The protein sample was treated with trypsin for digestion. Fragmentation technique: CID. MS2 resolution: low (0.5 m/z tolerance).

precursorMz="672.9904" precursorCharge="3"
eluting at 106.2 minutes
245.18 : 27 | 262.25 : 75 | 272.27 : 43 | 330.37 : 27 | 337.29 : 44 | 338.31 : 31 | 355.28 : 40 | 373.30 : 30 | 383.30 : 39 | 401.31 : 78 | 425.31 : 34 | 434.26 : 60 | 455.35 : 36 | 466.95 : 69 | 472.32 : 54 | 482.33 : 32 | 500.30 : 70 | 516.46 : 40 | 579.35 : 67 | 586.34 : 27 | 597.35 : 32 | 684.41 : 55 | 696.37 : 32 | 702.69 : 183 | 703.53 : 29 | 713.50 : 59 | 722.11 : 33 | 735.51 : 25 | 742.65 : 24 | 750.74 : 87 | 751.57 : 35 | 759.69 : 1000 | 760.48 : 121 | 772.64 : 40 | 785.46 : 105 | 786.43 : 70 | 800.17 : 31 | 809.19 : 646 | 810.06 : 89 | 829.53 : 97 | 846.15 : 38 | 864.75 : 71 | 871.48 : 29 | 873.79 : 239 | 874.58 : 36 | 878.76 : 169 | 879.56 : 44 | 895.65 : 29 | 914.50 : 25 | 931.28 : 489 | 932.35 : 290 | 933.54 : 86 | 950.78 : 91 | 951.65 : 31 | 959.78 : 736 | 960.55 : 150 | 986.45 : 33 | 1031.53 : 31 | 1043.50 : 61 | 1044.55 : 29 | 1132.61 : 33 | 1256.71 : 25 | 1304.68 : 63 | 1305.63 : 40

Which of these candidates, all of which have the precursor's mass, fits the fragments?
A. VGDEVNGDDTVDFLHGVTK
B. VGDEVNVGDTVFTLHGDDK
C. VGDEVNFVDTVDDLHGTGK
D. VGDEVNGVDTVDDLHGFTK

VGDEVNVGDTVFTLHGDDK, candidate B.

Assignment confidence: 0.99
Explained peaks: 245.18 y(2)-17, 262.25 y(2), 272.27 b(3), 383.30 b(4)-18, 401.31 b(4), 434.26 y(4), 472.32 a(5), 482.33 b(5)-18, 500.30 b(5), 516.46 y(9)^2, 586.34 a(6), 597.35 b(6)-17, 684.41 y(6), 696.37 b(7)-17, 702.69 y(13)^2, 713.50 b(7), 750.74 y(14)-18^2 or y(14)-17^2, 759.69 y(14)^2, 785.46 y(7), 809.19 y(15)^2, 873.79 y(16)^2, 878.76 b(17)^2, 914.50 y(8)-18, 931.28 y(17)^2, 950.78 y(18)-18^2, 959.78 y(18)^2, 986.45 b(10), 1031.53 y(9), 1132.61 y(10), 1304.68 y(12), 1305.63 y(12) 13C